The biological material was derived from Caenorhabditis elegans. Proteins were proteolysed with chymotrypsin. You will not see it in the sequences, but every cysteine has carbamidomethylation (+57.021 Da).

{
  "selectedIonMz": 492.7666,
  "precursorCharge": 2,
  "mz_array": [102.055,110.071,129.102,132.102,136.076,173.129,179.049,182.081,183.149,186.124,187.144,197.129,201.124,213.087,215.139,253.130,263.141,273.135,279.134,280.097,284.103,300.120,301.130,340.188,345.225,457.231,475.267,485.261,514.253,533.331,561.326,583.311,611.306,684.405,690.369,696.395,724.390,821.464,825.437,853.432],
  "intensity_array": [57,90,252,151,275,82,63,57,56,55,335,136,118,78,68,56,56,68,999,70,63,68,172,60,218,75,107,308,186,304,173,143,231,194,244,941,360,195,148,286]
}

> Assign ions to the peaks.
132.102 is y1 +L, 684.405 is y6, 821.464 is y7 +H, 301.130 is b2 +YH, 457.231 is b3 +R, 514.253 is b4 +G, 611.306 is b5 +P, 724.390 is b6 +I, 853.432 is b7 +E, 273.135 is a2, 583.311 is a5, 696.395 is a6, 825.437 is a7, 340.188 is internal-PIE, 102.055 is imm E, 110.071 is imm H, 136.076 is imm Y

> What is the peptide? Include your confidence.
YHRGPIEL (prob. 99%)

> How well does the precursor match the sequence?
Error in ppm: -0.2 (calculated m/z 492.7667).

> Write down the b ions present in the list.
b2, b3, b4, b5, b6 and b7.

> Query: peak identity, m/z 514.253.
The identity of the m/z 514.253 peak is b4: the first 4 residues (YHRG), charge 1+.